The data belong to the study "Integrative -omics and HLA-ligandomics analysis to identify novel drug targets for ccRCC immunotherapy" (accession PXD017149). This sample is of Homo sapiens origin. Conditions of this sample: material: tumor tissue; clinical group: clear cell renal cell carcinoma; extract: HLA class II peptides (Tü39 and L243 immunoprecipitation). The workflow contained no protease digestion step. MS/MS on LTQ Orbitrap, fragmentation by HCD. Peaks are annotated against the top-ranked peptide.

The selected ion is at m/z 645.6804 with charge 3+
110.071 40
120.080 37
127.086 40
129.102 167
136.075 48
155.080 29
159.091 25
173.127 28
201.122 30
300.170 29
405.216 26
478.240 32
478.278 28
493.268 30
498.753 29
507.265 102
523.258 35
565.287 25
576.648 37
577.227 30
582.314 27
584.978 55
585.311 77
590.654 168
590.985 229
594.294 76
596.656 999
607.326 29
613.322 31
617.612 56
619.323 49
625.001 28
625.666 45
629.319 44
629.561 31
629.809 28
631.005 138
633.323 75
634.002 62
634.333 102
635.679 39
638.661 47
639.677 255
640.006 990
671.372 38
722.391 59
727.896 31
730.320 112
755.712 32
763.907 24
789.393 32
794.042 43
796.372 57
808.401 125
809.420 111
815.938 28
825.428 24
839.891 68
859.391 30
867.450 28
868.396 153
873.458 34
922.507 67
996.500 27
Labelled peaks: [(523.26, "y4"), (594.29, "y5 +A"), (722.39, "y6 +K"), (809.42, "y7 +S"), (405.22, "y7 2+"), (922.51, "y8 +L"), (619.32, "y10 2+ +WE"), (300.17, "b5 2+"), (507.27, "b8 2+ +VWE"), (607.33, "b10 2+ +LS"), (671.37, "b11 2+ +K"), (763.91, "b13 2+ +AN"), (815.94, "y13-H2O 2+"), (873.46, "y14-NH3 2+"), (155.08, "b2-H2O"), (582.31, "b5-NH3"), (867.45, "b7-NH3"), (996.50, "b8-NH3"), (498.75, "b8-NH3 2+"), (639.68, "p-H2O 3+"), (640.01, "p-NH3 3+"), (120.08, "imm F"), (159.09, "imm W")]
Plausible peptides:
1. ATNRRVWELSKANSRF (firm)
Monoisotopic mass: 1934.0235 Da
Precursor error: -2.1 ppm
Bonds covered: 8 of 15
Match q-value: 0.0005
Taxon: Homo sapiens
Observed mass: 1934.019 Da
Order not shown by the fragments: A1-R5, W7-E8, S14-F16